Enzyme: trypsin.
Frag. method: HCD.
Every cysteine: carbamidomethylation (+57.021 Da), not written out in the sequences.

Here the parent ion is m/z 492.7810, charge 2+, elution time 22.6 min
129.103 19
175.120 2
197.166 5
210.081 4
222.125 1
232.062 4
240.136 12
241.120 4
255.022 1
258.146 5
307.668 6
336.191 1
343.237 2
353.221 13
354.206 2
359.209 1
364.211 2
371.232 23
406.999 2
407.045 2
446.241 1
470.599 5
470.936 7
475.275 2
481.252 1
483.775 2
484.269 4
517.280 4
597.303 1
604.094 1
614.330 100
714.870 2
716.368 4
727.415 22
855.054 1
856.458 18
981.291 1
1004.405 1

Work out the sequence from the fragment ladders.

The neutral mass calculated from the precursor m/z 492.7810 and charge 2+ is 983.547 Da.

y series | from C-terminus | start H2O + H+ (19.018):
y1 175.120: +156.102 = R
y3 359.209: +184.089 = a gap, perhaps P + S
y4 446.241: +87.032 = S
y5 517.280: +71.039 = A
y6 614.330: +97.050 = P
y7 727.415: +113.085 = L/I
y8 856.458: +129.043 = E
Step from the last y ion to MH+: 128.10 = K

In the b series, reading runs from the N-terminus and begins at a proton (1.007):
b2 258.146: +257.139 = a gap, perhaps E + K, or R + T
b3 371.232: +113.086 = L/I

Result: KELPAS{184.089}R, incomplete where a mass is shown. Read L as L or I.

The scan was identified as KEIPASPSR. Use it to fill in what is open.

PS weighs 184.085, for the gap of 184.089.
Peptide mass: 983.540 Da (calculated).

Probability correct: 99%
Fragment ions:
y1 175.120
b2-H2O 240.136
b2-NH3 241.120
b2 258.146
y6^2 307.668
a3 343.237
b3-H2O 353.221
b3-NH3 354.206
y3 359.209
y7^2 364.211
b3 371.232
y4 446.241
precursor-H2O^2 483.775
precursor-NH3^2 484.269
y5 517.280
y6-NH3 597.303
y6 614.330
y7 727.415
y8 856.458